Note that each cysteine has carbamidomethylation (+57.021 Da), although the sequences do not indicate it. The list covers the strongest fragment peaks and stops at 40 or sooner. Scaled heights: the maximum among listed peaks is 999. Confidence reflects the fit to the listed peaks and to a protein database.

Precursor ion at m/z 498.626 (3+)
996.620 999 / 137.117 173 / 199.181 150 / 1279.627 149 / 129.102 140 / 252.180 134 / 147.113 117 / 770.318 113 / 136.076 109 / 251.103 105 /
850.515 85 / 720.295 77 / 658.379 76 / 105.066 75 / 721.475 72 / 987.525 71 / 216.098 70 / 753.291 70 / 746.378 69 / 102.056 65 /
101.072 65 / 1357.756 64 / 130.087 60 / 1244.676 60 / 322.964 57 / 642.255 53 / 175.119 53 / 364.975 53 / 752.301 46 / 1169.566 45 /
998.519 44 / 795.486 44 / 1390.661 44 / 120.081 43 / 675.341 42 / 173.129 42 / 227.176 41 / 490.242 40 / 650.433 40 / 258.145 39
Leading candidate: K[Label:13C(6)15N(2)]IEELQK[Label:13C(6)15N(2)]EEVPK[Label:13C(6)15N(2)]
How sure: about even, 45%
Measured neutral mass: 1492.856 Da
Peak identities: y2 +PK[Label:13C(6)15N(2)] (252.18), y10 (1244.68), y11 +I (1357.76), y1-H2O (137.12), imm. Q (101.07), imm. E (102.06)

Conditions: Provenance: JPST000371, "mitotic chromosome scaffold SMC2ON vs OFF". Species of origin: Gallus gallus. Recorded for this sample: material: mitotic chromosome scaffold; silac mix: SMC2 on versus SMC2 off. The peptides result from digestion with trypsin. Instrument of acquisition: LTQ Orbitrap Velos.